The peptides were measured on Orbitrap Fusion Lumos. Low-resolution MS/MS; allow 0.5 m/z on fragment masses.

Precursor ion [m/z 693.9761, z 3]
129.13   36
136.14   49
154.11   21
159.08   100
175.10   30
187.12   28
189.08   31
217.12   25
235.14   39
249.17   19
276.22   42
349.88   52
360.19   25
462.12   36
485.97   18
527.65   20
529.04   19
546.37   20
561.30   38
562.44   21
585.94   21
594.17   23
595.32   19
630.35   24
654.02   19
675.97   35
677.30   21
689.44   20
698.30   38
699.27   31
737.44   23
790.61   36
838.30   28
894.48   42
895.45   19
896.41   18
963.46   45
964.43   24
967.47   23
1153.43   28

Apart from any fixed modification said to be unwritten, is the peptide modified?
Modified: yes (phosphorylation on S10).

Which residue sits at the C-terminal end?
R, arginine.

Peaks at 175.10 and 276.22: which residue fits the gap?
Spacing 101.12 -> threonine (T), residue mass 101.05.

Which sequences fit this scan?
SEWSDASQKS[+79.9663]PVHVGETR
How sure: confident, 99%

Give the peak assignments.
159.08 -> W immonium; 175.10 -> y1; 189.08 -> a2; 217.12 -> b2; 276.22 -> y2; 349.88 -> y6++; 462.12 -> y4; 546.37 -> y10-H3PO4++; 561.30 -> y5; 594.17 -> b10++; 654.02 -> y12-H3PO4++; 689.44 -> y13-H3PO4++; 698.30 -> y6; 790.61 -> y15-H3PO4++; 838.30 -> b15++; 894.48 -> y8; 895.45 -> y8 13C; 963.46 -> y9-H3PO4; 964.43 -> y9-H3PO4 13C

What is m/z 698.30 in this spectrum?
The peak at m/z 698.30 is y6: the last 6 residues (HVGETR), charge 1+.

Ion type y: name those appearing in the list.
y1, y2, y4, y5, y6 and y8.